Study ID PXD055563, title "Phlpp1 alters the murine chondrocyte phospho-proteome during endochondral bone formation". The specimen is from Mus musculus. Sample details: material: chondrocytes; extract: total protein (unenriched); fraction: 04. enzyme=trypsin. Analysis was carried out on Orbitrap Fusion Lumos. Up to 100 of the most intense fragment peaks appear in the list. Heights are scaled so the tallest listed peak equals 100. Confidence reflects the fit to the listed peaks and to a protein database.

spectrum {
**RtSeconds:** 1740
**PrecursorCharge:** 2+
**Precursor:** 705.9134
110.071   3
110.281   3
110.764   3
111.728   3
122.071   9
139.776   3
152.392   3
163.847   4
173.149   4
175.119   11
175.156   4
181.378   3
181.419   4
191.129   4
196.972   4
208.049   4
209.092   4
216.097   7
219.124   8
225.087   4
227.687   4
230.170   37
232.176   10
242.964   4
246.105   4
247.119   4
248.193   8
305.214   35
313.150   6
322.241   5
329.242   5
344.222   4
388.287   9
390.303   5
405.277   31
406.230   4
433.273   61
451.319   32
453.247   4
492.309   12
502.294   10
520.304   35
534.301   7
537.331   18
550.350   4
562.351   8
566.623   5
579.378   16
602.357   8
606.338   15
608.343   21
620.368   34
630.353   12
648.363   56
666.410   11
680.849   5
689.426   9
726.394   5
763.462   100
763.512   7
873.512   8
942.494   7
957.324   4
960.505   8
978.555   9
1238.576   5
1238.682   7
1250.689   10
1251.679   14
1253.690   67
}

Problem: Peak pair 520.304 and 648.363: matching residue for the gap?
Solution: The interval measures 128.059 and matches glutamine (Q), residue mass 128.059.

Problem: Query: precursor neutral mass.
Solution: With 1.00728 as the proton mass, (m/z − 1.00728) × 2 = 1409.812 Da.

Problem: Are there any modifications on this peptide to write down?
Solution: Yes; a TMTpro tag on the N-terminus and a TMTpro tag on K7.

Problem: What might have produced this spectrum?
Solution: [+304.2071]-QSQPSQK[+304.2071], probability 99%

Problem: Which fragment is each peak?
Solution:
| m/z | ion |
|---|---|
| 763.462 | y4 |
| 433.273 | b1 |
| 648.363 | b3 |
| 305.214 | whole tag |
| 520.304 | b2 |
| 620.368 | a3 |
| 451.319 | y1 |
| 405.277 | a1 |
| 579.378 | y2 |
| 492.309 | a2 |
| 630.353 | b3-H2O |
| 666.410 | y3 |
| 502.294 | b2-H2O |
| 978.555 | y6 |
| 873.512 | y5-H2O |
| 960.505 | b6 |
| 562.351 | y2-NH3 |
| 942.494 | b6-H2O |
| 216.097 | internal-SQ |
| 313.150 | internal-SQP |

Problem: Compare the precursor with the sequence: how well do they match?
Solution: theoretical_mz=705.9135; error=-0.1 ppm.

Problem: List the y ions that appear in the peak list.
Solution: y1, y2, y3, y4 and y6.